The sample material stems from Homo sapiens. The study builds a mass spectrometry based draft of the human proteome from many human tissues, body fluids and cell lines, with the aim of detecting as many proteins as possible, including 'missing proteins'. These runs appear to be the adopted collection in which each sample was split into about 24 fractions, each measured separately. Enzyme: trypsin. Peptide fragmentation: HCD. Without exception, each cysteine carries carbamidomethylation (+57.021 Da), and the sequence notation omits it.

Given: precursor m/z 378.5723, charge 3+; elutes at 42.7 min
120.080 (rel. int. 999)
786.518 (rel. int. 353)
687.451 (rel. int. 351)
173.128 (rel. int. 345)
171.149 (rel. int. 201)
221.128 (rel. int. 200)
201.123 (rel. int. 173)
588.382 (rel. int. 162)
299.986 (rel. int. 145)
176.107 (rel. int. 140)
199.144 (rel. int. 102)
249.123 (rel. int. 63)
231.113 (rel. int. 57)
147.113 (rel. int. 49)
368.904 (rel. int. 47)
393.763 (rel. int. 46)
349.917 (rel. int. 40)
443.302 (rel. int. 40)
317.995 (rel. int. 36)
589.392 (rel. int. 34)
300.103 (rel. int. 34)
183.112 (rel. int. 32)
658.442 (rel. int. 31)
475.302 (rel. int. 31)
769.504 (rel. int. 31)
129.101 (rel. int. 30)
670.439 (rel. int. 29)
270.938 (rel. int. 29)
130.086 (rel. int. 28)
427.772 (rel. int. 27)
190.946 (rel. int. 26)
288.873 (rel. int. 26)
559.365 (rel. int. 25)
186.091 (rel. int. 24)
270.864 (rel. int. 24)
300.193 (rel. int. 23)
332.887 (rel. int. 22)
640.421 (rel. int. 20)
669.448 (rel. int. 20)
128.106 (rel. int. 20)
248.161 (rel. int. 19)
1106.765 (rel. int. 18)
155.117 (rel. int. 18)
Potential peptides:
- FTVVVLRATK 0.99
Modifications: none | Precursor error: -1.5 ppm | Matched intensity: 79% | Source protein: Cytosolic phospholipase A2 (PLA2G4A, P47712) | Measured neutral mass: 1132.695 Da
Fragment assignments: 120.080 -> immonium F | 129.101 -> y1-H2O | 130.086 -> y1-NH3 | 147.113 -> y1 | 171.149 -> internal-VV-CO | 173.128 -> internal-TV-CO | 183.112 -> internal-TV-H2O | 199.144 -> internal-VV | 201.123 -> internal-TV | 221.128 -> a2 | 231.113 -> b2-H2O | 248.161 -> y2 | 249.123 -> b2 | 300.193 -> internal-TVV | 393.763 -> y7^2 | 443.302 -> y8^2 | 475.302 -> y4 | 588.382 -> y5 | 687.451 -> y6 | 786.518 -> y7